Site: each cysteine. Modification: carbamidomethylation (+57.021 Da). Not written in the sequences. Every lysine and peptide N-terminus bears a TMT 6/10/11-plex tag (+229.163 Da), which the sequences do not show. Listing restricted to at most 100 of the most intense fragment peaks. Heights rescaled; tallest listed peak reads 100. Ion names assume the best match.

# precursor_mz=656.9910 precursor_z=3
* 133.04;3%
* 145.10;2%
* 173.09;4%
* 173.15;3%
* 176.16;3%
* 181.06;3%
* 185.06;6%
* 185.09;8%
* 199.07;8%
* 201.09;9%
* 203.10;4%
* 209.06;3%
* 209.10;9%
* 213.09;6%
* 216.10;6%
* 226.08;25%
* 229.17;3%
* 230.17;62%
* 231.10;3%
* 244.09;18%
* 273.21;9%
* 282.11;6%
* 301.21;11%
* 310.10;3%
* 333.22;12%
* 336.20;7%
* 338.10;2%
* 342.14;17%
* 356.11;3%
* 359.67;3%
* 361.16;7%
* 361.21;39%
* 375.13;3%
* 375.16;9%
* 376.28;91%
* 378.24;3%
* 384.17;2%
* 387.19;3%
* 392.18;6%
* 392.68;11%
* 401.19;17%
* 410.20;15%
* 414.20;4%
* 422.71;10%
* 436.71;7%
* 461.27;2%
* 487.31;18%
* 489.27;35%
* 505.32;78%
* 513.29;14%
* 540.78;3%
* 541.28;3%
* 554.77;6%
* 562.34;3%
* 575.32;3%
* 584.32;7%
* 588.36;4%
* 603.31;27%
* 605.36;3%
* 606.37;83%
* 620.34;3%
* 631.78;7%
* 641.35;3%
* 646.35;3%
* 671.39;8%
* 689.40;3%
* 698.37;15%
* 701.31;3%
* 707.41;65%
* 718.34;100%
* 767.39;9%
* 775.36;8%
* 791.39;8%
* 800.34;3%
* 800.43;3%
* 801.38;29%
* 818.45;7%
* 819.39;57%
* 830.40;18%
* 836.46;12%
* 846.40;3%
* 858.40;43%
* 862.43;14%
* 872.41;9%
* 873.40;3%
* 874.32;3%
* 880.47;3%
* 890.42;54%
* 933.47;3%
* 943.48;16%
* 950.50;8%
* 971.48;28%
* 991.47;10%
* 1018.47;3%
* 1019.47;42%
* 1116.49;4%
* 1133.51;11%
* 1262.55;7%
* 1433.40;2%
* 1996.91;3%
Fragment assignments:
376.28	y(1) +K
505.32	y(2) +E
606.37	y(3) +T
707.41	y(4) +T
836.46	y(5) +E
950.50	y(6) +N
361.21	b(1) +M
489.27	b(2) +Q
603.31	b(3) +N
718.34	b(4) +D
819.39	b(5) +T
890.42	b(6) +A
1019.47	b(7) +E
1133.51	b(8) +N
1262.55	b(9) +E
487.31	y(2)-H2O
588.36	y(3)-H2O
689.40	y(4)-H2O
818.45	y(5)-H2O
933.47	y(6)-NH3
701.31	b(4)-NH3
801.38	b(5)-H2O
872.41	b(6)-H2O
873.40	b(6)-NH3
1116.49	b(8)-NH3
333.22	a(1)
461.27	a(2)
575.32	a(3)
791.39	a(5)
862.43	a(6)
991.47	a(7)
145.10	internal-TA-CO
173.09	internal-TA
185.09	internal-TT-H2O
201.09	internal-AE
203.10	internal-TT
213.09	internal-ET-H2O
216.10	internal-EN-CO
226.08	internal-EN-H2O
231.10	internal-ET
244.09	internal-EN
230.17	cleaved tag
Possible sequences:
1. MQNDTAENETTEK: firm
Chemical formula: C74[13C]8H135N19[15N]2O32S; Share of listed intensity explained: 70%; Protein: Caldesmon (CALD1, Q05682); Species: Homo sapiens

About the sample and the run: The sample was obtained from Homo sapiens. Conditions of this sample: material: lung tissue; clinical group: never-smoker lung adenocarcinoma without EGFR or ALK alteration; extract: tryptic peptides, high-pH reversed-phase fraction, global proteome; fraction: 12. Proteolysis was carried out with trypsin. Acquisition: HCD on Q Exactive.